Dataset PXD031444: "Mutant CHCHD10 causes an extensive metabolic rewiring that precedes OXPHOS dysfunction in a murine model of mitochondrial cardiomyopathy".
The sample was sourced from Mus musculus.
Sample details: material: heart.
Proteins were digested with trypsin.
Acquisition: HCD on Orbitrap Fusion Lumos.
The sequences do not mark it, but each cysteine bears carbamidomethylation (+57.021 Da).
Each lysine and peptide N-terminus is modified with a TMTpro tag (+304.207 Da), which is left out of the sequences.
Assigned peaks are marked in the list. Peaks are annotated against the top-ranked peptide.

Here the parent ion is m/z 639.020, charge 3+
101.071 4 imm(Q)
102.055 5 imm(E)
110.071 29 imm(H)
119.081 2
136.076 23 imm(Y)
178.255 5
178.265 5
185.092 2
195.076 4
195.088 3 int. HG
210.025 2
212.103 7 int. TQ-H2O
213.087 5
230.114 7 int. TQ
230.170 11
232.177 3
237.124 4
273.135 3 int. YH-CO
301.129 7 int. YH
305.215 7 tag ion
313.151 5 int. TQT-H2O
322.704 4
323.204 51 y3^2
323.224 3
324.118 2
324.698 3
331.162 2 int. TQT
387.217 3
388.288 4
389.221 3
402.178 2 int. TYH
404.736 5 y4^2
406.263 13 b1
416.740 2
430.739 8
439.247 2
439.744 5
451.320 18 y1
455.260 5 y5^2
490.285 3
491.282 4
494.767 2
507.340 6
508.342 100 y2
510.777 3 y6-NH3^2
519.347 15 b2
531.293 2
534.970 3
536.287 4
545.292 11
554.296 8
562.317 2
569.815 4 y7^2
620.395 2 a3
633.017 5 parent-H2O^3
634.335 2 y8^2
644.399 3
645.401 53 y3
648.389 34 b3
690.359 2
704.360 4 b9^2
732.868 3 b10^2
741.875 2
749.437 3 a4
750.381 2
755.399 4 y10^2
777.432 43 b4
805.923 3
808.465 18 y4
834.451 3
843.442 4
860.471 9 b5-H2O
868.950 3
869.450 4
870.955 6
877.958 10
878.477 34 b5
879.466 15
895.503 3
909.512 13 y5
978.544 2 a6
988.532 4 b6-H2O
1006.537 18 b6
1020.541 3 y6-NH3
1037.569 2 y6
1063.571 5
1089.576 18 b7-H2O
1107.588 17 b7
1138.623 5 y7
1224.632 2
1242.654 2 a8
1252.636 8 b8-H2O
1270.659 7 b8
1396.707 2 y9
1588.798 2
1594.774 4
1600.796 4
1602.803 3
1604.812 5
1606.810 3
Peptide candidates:
* TLEETQTYHGK: 99%
Elemental formula: C72[13C]14H137N17[15N]4O27
Theoretical neutral mass: 1914.0344 Da
Intensity explained: 75%
Bonds covered: 10 of 10
Protein: Myomesin-1 (Myom1, Q62234)
Protein positions: 238-248
Species: Mus musculus
Neutral mass: 1914.038 Da
Residues whose order the peaks leave open: none